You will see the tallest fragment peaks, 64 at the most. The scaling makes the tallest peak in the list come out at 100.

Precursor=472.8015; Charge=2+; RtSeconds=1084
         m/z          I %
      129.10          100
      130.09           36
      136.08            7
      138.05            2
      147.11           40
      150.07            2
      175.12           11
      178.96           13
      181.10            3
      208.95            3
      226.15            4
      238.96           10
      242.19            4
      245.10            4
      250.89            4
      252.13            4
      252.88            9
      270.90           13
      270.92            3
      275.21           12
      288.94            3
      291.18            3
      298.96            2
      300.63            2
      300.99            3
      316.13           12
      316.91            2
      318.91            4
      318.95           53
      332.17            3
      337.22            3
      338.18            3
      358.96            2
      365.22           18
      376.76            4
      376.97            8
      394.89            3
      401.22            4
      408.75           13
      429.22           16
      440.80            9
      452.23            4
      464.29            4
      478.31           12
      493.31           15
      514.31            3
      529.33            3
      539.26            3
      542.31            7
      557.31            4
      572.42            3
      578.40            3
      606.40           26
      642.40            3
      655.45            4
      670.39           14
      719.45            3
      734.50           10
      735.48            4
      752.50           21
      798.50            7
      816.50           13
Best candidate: KPM(+15.99)ALIKK (confidence 99%)
Chemical formula: C43H81N11O10S | Matched intensity: 61% | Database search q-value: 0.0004 | Neutral mass: 943.588 Da | Stretches of unproven order: A4-L5
Fragment matches: y1-H2O+ (129.10), y1-NH3+ (130.09), y1+ (147.11), b2+ (226.15), y2+ (275.21), internal PM(+15.99)A (316.13), internal M(+15.99)AL (332.17), y7-CH4SO++ (376.76), y7++ (408.75), internal PM(+15.99)AL (429.22), prec-CH4SO++ (440.80), prec-NH3++ (464.29), b5-CH4SO+ (493.31), b5+ (557.31), y5+ (572.42), b6-CH4SO+ (606.40), a6+ (642.40), y6-CH4SO+ (655.45), b6+ (670.39), y6+ (719.45), b7-CH4SO+ (734.50), y7-CH4SO+ (752.50), b7+ (798.50), y7+ (816.50)

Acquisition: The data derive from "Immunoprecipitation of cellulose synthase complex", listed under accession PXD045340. Organism of origin: Arabidopsis thaliana. Recorded for this sample: material: seedlings; genotype: expressing LTi6b-GFP; treatment: control bait LTi6b-GFP; time: 10 days old; extract: GFP-Trap immunoprecipitation, on-bead trypsin digest. Digestion of the proteins employed trypsin. Acquisition details: instrument Q Exactive, fragmentation HCD.